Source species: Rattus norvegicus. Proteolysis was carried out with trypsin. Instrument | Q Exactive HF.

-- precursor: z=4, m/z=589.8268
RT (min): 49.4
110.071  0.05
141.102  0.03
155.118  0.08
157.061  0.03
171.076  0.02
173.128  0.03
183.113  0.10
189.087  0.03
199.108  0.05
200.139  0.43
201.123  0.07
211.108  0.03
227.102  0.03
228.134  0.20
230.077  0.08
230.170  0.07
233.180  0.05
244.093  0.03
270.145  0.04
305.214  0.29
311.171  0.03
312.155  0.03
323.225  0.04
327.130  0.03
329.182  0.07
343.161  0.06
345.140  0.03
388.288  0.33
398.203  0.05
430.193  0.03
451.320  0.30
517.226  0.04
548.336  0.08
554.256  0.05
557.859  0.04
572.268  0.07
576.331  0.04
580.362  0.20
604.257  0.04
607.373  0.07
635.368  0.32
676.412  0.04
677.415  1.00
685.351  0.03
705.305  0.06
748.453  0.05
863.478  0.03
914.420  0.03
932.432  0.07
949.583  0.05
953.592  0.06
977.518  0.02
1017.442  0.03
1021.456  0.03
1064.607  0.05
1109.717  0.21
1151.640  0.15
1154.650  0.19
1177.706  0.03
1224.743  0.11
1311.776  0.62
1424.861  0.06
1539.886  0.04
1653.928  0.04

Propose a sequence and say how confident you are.
NLTSSSLNDISDK(tmtpro)PEK(tmtpro) (99%)

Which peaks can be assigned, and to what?
- 451.320: y1+ +K(tmtpro)
- 580.362: y2+ +E
- 677.415: y3+ +P
- 1109.717: y4+ +K(tmtpro)
- 1224.743: y5+ +D
- 1311.776: y6+ +S
- 1424.861: y7+ +I
- 1539.886: y8+ +D
- 1653.928: y9+ +N
- 228.134: b2+ +NL
- 329.182: b3+ +T
- 932.432: b9+
- 211.108: b2-NH3+
- 311.171: b3-H2O+
- 312.155: b3-NH3+
- 398.203: b4-H2O+
- 572.268: b6-H2O+
- 685.351: b7-H2O+
- 914.420: b9-H2O+
- 200.139: a2+
- 171.076: internal TS-H2O
- 173.128: internal SL-CO
- 183.113: internal SL-H2O
- 189.087: internal TS
- 199.108: internal PE-CO
- 201.123: internal SL
- 227.102: internal PE
- 230.077: internal ND
- 343.161: internal LND
- 430.193: internal SLND
- 548.336: internal DK(tmtpro)
- 635.368: internal SDK(tmtpro)
- 748.453: internal ISDK(tmtpro)
- 305.214: cleaved tag

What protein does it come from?
Electrogenic sodium bicarbonate cotransporter 1 (Slc4a4, Q9JI66), residues 252 to 267.

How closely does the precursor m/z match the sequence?
The computed m/z is 589.8267; the error is therefore +0.1 ppm.

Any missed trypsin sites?
No.

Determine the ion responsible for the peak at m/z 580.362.
The peak at m/z 580.362 comes from y2+, that is, the last 2 residues (EK), charge 1+.